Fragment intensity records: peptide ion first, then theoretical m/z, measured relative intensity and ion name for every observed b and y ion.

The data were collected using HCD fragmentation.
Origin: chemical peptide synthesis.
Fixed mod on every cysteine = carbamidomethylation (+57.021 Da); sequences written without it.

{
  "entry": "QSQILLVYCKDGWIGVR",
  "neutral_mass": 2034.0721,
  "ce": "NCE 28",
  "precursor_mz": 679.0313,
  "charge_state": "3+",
  "mass": [175.119,216.098,331.209,344.156,444.293,465.761,545.777,627.308,676.843,687.394,733.385,789.927,802.421,846.469,910.498,930.516,954.014,1090.546,1253.609],
  "rel_int": [12,13,15,7,4,7,19,74,60,21,87,100,31,30,24,17,16,14,15],
  "label": ["y1","b2","y3","b3","y4","y8++","y9++","y10++","y11++","y6","y12++","y13++","y7","y14++","y15++","y8","y16++","y9","y10"]
}

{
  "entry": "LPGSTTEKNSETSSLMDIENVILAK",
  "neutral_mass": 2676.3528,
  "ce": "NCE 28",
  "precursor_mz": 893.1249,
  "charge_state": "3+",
  "mass": [147.113,211.144,218.150,331.234,355.198,444.318,456.245,543.386,557.293,572.778,623.302,657.429,666.818,710.334,766.876,786.472,814.430,875.451,889.909,899.556,1014.583,1067.994,1117.528,1144.548,1145.623,1234.115,1258.708,1345.740],
  "rel_int": [16,19,21,36,7,27,9,9,9,11,7,16,15,30,38,51,24,17,58,37,96,16,14,19,100,15,24,14],
  "label": ["y1","b2","y2","y3","b4","y4","b5","y5","b6","b11++","b12++","y6","b13++","b14++","b15++","y7","b8","y16++","b17++","y8","y9","b20++","b21++","b11","y10","y23++","y11","y12"]
}

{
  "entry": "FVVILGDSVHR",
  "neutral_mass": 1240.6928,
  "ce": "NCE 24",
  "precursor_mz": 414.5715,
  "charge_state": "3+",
  "mass": [156.593,175.119,206.127,247.144,249.643,307.156,312.178,335.667,346.213,392.209,411.246,448.751,459.297,498.278,498.285,547.819,613.305,670.327,783.411,896.495],
  "rel_int": [1,6,1,44,4,2,8,12,9,51,5,27,2,53,53,4,11,74,100,9],
  "label": ["y2++","y1","y3++","b2","y4++","y5++","y2","y6++","b3","y7++","y3","y8++","b4","y4","y9++","y10++","y5","y6","y7","y8"]
}